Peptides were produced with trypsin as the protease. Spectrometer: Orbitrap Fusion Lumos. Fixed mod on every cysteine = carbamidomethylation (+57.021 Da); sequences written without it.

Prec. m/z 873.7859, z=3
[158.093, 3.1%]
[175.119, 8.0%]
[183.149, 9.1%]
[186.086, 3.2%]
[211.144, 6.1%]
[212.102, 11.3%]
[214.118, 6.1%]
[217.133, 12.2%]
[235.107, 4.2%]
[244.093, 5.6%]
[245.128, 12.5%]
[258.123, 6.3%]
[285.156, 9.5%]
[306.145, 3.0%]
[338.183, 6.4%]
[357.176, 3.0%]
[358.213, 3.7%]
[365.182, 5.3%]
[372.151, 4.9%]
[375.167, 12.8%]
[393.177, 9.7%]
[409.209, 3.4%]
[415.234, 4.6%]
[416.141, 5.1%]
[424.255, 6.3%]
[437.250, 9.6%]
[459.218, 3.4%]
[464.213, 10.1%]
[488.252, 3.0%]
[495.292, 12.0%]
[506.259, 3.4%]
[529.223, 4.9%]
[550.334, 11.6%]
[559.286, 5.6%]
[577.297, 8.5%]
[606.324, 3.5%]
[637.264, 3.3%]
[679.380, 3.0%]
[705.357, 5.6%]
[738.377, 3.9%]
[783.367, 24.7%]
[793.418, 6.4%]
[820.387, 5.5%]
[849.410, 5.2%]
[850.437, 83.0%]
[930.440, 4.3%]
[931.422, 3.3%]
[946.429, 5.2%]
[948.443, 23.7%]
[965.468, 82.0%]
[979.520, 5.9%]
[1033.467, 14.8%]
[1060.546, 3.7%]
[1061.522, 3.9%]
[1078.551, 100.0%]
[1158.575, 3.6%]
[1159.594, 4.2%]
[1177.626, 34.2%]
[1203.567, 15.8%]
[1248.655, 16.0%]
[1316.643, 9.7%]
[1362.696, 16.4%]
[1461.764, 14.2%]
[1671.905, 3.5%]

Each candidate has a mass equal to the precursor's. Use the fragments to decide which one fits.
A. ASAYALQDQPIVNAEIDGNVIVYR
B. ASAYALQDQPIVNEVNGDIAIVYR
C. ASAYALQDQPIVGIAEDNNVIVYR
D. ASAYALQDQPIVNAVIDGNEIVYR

D - ASAYALQDQPIVNAVIDGNEIVYR. Ion matches (b and y): 17 for A, 16 for B, 15 for C and 21 for D.

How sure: near certain, 99%
Ion assignments: y1-NH3 158.093, y1 175.119, PI-CO internal 183.149, NA internal 186.086, PI internal 211.144, b3-H2O 212.102, VN internal 214.118, AY internal 235.107, QD internal 244.093, VNA internal 285.156, AYA internal 306.145, y2 338.183, LQD internal 357.176, a4 365.182, QDQ internal 372.151, b4-H2O 375.167, b4 393.177, DGNE internal 416.141, PIVN internal 424.255, y3 437.250, b5 464.213, PIVNA internal 495.292, y4 550.334, b6-H2O 559.286, b6 577.297, y5 679.380, b7 705.357, y6 793.418, b8 820.387, y7 850.437, b9-H2O 930.440, b9-NH3 931.422, b9 948.443, y8 965.468, y9-H2O 1060.546, y9-NH3 1061.522, y9 1078.551, b11 1158.575, y10 1177.626, y11 1248.655, y12 1362.696, y13 1461.764, y15 1671.905